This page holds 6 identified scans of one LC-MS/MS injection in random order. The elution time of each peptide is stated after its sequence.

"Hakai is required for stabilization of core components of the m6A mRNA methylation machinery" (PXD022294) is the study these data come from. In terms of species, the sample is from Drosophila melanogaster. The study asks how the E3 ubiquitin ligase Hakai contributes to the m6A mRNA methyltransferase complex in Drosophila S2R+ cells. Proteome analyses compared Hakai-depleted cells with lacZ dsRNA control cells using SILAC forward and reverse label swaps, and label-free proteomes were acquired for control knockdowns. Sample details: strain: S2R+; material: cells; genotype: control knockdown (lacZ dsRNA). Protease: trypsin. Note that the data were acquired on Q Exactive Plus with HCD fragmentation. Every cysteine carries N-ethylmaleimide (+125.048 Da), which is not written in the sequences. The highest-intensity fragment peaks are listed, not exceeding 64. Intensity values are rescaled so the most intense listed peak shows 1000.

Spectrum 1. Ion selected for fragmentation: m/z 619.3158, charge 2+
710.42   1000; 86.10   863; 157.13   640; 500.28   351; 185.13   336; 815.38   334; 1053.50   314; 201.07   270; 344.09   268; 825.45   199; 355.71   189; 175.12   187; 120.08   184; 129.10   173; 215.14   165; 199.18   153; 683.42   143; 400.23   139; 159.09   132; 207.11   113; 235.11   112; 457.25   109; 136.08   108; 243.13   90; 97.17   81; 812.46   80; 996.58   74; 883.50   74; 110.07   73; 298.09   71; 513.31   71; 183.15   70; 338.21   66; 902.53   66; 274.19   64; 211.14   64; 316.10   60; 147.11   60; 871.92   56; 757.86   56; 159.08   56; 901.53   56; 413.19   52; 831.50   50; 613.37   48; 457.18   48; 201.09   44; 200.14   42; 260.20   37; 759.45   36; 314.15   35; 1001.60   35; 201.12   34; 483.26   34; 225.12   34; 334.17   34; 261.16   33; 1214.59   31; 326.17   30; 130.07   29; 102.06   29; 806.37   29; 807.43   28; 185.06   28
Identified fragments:
175.12: y1
274.19: y2
500.28: y4
613.37: y5
710.42: y6
355.71: y6^2
825.45: y7
1053.50: y8
185.13: b2
413.19: b3
483.26: y4-NH3
807.43: y7-H2O
157.13: a2
183.15: internal-PL-CO
211.14: internal-PL
316.10: internal-CD-CO
326.17: internal-DPL
344.09: internal-CD
457.18: internal-LCD
86.10: imm(L/I)
102.06: imm(E)
Assignment: ALCDPLPEVR (99%)
tR = 154.0 min

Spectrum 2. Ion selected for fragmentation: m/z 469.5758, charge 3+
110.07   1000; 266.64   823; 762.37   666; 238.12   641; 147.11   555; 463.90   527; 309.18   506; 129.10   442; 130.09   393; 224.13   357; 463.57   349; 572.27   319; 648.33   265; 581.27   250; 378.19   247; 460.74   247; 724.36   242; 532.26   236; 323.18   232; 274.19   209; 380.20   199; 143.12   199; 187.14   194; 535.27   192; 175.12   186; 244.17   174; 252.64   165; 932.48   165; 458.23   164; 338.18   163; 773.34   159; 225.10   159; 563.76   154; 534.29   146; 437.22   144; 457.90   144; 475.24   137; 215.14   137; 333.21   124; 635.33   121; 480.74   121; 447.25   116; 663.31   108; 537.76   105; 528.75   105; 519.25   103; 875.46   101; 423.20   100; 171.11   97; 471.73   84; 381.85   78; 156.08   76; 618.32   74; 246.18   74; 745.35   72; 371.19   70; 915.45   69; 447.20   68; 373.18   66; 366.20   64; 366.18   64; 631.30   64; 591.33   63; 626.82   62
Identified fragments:
147.11: y1
246.18: y2
333.21: y3
534.29: y5
648.33: y6
762.37: y7
875.46: y8
932.48: y9
535.27: y10^2
635.33: y12^2
225.10: b2
338.18: b3
475.24: b4
238.12: b4^2
532.26: b5
266.64: b5^2
323.18: b6^2
380.20: b7^2
437.22: b8^2
480.74: b9^2
537.76: b10^2
581.27: b11^2
129.10: y1-H2O
130.09: y1-NH3
631.30: y6-NH3
745.35: y7-NH3
373.18: y7-NH3^2
915.45: y9-NH3
458.23: y9-NH3^2
626.82: y12-NH3^2
371.19: b7-H2O^2
471.73: b9-H2O^2
528.75: b10-H2O^2
572.27: b11-H2O^2
447.25: a4
463.57: precursor-H2O^3
463.90: precursor-NH3^3
143.12: internal-GL-CO
171.11: internal-GL
110.07: imm(H)
Assignment: HSIHGLNNSNSVK (99%)
tR = 26.4 min

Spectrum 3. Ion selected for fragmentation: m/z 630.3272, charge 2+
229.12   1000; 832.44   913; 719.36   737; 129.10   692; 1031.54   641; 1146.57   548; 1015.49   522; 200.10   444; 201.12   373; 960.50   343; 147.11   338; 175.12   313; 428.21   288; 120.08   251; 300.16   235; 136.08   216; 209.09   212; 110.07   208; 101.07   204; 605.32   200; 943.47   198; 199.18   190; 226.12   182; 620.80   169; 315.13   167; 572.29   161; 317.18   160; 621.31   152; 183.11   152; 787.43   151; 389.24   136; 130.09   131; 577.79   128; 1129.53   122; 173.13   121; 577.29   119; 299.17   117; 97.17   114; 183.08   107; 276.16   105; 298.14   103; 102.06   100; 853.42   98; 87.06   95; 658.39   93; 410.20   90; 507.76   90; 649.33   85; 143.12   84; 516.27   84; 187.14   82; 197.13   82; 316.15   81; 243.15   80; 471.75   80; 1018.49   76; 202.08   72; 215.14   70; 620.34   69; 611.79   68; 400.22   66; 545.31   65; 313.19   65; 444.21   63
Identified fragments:
147.11: y1
276.16: y2
389.24: y3
605.32: y5
719.36: y6
832.44: y7
960.50: y8
1031.54: y9
516.27: y9^2
1146.57: y10
229.12: b2
300.16: b3
428.21: b4
129.10: y1-H2O
130.09: y1-NH3
943.47: y8-NH3
471.75: y8-H2O^2
507.76: y9-NH3^2
1129.53: y10-NH3
410.20: b4-H2O
201.12: a2
400.22: a4
200.10: internal-AQ
202.08: internal-NS
313.19: internal-AQI
315.13: internal-DAQ
444.21: internal-INSE
87.06: imm(N)
101.07: imm(Q)
102.06: imm(E)
Assignment: IDAQINSELEK (99%)
tR = 89.2 min

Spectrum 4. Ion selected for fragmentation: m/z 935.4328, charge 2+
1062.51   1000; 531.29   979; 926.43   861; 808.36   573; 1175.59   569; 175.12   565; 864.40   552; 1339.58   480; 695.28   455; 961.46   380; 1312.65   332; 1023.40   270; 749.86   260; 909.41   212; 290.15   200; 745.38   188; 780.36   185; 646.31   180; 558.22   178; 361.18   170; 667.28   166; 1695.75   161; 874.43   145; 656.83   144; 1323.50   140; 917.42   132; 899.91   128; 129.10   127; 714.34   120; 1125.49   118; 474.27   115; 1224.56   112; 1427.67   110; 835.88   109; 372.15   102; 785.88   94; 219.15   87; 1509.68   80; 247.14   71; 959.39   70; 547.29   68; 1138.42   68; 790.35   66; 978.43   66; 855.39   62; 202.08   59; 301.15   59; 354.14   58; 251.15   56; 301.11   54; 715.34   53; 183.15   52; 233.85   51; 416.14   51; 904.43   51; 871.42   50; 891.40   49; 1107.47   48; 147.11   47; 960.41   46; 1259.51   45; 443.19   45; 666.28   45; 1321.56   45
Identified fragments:
175.12: y1
290.15: y2
361.18: y3
474.27: y4
531.29: y5
646.31: y6
745.38: y7
874.43: y8
961.46: y9
1062.51: y10
1175.59: y11
1312.65: y12
656.83: y12^2
1427.67: y13
714.34: y13^2
749.86: y14^2
835.88: y16^2
864.40: y17^2
899.91: y18^2
372.15: b5
443.19: b6
558.22: b7
695.28: b8
808.36: b9
909.41: b10
1125.49: b12
1224.56: b13
1339.58: b14
1509.68: b16
1695.75: b18
855.39: y17-H2O^2
354.14: b5-H2O
790.35: b9-H2O
891.40: b10-H2O
978.43: b11-H2O
1107.47: b12-H2O
1321.56: b14-H2O
667.28: a8
780.36: a9
926.43: precursor-H2O^2
251.15: internal-HL
301.11: internal-AGGD
Assignment: AAGGDADHLTSEVDGLADR (99%)
tR = 114.0 min

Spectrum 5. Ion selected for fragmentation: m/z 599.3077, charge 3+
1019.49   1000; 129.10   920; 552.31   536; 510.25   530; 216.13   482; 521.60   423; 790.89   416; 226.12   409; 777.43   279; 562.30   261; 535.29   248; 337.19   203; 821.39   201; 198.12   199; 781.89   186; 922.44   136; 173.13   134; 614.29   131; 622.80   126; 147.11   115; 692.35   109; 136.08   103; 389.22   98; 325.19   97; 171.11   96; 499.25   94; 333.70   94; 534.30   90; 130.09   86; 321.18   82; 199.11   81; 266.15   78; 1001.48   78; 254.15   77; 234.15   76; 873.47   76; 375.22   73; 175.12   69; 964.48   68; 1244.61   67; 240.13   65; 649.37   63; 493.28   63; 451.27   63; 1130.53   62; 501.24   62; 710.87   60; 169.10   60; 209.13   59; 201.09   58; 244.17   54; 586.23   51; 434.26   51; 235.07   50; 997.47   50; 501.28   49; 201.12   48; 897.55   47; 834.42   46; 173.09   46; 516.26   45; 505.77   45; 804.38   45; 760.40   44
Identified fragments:
147.11: y1
234.15: y2
321.18: y3
434.26: y4
692.35: y6
821.39: y7
922.44: y8
1019.49: y9
510.25: y9^2
1244.61: y11
622.80: y11^2
790.89: y15^2
216.13: b2
552.31: b6
649.37: b7
325.19: b7^2
777.43: b8
389.22: b8^2
781.89: b15^2
129.10: y1-H2O
130.09: y1-NH3
1001.48: y9-H2O
501.24: y9-H2O^2
1130.53: y10-NH3
614.29: y11-NH3^2
198.12: b2-H2O
199.11: b2-NH3
534.30: b6-H2O
535.29: b6-NH3
760.40: b8-NH3
169.10: internal-PA
173.13: internal-LS-CO
201.12: internal-LS
226.12: internal-PQ
240.13: internal-PAA
266.15: internal-PPA
337.19: internal-PPAA
562.30: internal-PPAAPQ
586.23: internal-PTEEE
Assignment: SKPPAAPQPTEEELSSK (99%)
tR = 68.5 min

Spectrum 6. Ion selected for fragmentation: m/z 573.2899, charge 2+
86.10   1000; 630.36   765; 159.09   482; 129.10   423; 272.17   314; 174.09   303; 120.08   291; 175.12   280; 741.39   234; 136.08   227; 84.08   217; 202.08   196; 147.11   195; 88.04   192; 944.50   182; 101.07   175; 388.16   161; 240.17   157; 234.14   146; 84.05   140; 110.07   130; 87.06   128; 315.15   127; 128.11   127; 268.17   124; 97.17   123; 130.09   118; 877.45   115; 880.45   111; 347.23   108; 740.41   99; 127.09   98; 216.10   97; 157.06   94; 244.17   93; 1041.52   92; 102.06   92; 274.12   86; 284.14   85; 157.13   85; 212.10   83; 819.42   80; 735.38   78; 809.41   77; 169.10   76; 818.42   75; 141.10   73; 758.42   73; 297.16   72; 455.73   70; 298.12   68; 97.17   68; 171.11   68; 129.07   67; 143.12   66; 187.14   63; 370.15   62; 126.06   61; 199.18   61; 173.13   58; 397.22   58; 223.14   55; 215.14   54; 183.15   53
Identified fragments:
147.11: y1
234.14: y2
347.23: y3
630.36: y5
758.42: y6
944.50: y7
202.08: b2
388.16: b3
129.10: y1-H2O
130.09: y1-NH3
740.41: y6-H2O
741.39: y6-NH3
370.15: b3-H2O
87.06: a1
174.09: a2
274.12: internal-SW
284.14: internal-PW
315.15: internal-WQ
397.22: internal-PWL
84.05: imm(Q-NH3)
84.08: imm(K-NH3)
86.10: imm(L/I)
101.07: imm(Q)
159.09: imm(W)
Assignment: NSWQPWLSK (99%)
tR = 129.8 min